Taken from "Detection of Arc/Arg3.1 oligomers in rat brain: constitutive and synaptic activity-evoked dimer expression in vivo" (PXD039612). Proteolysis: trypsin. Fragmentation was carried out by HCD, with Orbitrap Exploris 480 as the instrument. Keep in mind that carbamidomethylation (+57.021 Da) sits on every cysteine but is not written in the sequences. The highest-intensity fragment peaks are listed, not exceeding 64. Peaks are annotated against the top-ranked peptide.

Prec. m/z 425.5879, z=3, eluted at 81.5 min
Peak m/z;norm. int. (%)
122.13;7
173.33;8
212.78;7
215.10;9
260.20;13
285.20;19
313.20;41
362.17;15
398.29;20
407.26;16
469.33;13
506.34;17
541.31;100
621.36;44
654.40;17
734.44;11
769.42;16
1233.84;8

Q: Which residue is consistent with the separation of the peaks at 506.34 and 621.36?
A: The gap comes to 115.02. The residue that fits is aspartate (D), residue mass 115.03.

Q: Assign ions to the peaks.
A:
m/z 260.20: y2 +LK
m/z 407.26: y3 +F
m/z 506.34: y4 +V
m/z 621.36: y5 +D
m/z 734.44: y6 +L
m/z 313.20: b3 +RGV
m/z 541.31: b5 +ID
m/z 654.40: b6 +L
m/z 769.42: b7 +D
m/z 285.20: a3
m/z 215.10: internal DV
m/z 362.17: internal DVF

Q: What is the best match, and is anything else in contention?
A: RGVIDLDVFLK
Posterior probability: 99%
Alternative assignments: none found

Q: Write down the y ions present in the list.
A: y2, y3, y4, y5 and y6.

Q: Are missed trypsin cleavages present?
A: The peptide has 1, after R1.

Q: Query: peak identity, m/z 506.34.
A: The identity of the m/z 506.34 peak is y4: the last 4 residues (VFLK), charge 1+.

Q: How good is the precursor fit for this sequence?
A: Calculated m/z: 425.5871; error: +1.9 ppm.